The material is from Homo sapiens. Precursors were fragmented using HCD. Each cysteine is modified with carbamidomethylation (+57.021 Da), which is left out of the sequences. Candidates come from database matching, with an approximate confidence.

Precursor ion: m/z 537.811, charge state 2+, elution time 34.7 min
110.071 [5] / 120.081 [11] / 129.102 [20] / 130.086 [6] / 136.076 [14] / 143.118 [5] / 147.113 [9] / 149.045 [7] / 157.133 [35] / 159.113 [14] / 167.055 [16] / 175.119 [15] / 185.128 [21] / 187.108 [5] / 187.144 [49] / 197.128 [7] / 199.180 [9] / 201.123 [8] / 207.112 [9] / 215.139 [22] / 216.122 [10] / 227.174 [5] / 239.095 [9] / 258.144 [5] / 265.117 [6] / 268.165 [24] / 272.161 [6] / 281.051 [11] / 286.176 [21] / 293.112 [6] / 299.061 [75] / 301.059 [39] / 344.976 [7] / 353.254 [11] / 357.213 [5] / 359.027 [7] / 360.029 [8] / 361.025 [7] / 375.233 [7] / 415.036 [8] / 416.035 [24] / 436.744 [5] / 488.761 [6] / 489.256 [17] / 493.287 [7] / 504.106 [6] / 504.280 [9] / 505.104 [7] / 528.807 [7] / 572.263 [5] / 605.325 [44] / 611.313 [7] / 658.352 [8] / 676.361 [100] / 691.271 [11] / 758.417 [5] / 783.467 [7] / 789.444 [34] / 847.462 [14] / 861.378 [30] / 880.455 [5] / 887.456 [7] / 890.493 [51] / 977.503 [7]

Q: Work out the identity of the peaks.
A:
175.119 → y1
375.233 → y3
504.280 → y4
605.325 → y5
676.361 → y6
789.444 → y7
890.493 → y8
185.128 → b2
286.176 → b3
658.352 → y6-H2O
436.744 → y8-H2O^2+
493.287 → y9-H2O^2+
268.165 → b3-H2O
157.133 → a2
528.807 → p-H2O^2+

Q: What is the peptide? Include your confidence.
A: ALTLATETVR - 99%

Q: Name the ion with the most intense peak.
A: Peak m/z 676.361 -> y6: the last 6 residues (ATETVR), charge 1+.

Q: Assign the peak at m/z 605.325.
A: The signal at m/z 605.325 is annotated y5: the last 5 residues (TETVR), charge 1+.